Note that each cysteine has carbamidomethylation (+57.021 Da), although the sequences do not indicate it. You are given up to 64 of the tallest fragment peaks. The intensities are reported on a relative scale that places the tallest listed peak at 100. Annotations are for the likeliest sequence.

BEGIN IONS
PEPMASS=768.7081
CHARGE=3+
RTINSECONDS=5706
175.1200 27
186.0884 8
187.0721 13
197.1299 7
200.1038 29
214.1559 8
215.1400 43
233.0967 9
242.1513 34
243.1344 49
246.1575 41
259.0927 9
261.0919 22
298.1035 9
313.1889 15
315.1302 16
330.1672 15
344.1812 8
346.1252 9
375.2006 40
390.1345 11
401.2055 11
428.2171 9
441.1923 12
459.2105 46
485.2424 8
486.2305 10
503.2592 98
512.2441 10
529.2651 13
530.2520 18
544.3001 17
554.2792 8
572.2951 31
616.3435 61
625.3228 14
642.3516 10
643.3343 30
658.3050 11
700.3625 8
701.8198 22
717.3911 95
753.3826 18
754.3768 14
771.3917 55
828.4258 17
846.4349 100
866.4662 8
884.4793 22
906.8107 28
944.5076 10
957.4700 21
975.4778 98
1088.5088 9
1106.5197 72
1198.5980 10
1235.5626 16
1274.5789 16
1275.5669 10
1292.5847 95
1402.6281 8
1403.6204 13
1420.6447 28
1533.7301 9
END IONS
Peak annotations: {"175.12": "y_1", "246.16": "y_2", "375.20": "y_3", "503.26": "y_4", "616.34": "y_5", "717.39": "y_6", "846.43": "y_7", "975.48": "y_8", "1106.52": "y_9", "1235.56": "y_10", "1292.58": "y_11", "1420.64": "y_12", "1533.73": "y_13", "243.13": "b_2", "344.18": "b_3", "459.21": "b_4", "572.30": "b_5", "643.33": "b_6", "771.39": "b_7", "884.48": "b_8", "1198.60": "b_11", "486.23": "y_4-NH3", "700.36": "y_6-NH3", "828.43": "y_7-H2O", "957.47": "y_8-H2O", "1088.51": "y_9-H2O", "1274.58": "y_11-H2O", "1275.57": "y_11-NH3", "1402.63": "y_12-H2O", "1403.62": "y_12-NH3", "701.82": "y_12-H2O^2+", "554.28": "b_5-H2O", "625.32": "b_6-H2O", "753.38": "b_7-H2O", "866.47": "b_8-H2O", "215.14": "a_2", "544.30": "a_5", "186.09": "int QG", "187.07": "int GE", "200.10": "int AQ", "214.16": "int QI-CO", "233.10": "int EM-CO", "242.15": "int QI", "259.09": "int EE", "261.09": "int EM", "313.19": "int IAQ", "315.13": "int QGE", "330.17": "int TDI", "346.13": "int ETD", "390.13": "int EME", "401.21": "int TDIA", "428.22": "int DIAQ"}
Suggested sequence: LETDIAQIQGEMEETIQEAR
Match probability: 0.99
Other possibilities: -
Mods: none
Chemical formula: C95H158N26O38S
Theoretical neutral mass: 2303.0951 Da
Error: +3.2 ppm
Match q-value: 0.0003
Precursor neutral mass: 2303.102 Da
Residues whose order the peaks leave open: L1-E2

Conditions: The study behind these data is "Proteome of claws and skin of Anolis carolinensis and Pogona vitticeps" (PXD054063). The study covers Anolis carolinensis and Pogona vitticeps. Recorded for this sample: material: back skin. Enzymatic digestion was performed using trypsin. Note that the data were acquired on Orbitrap Exploris 480 with HCD fragmentation.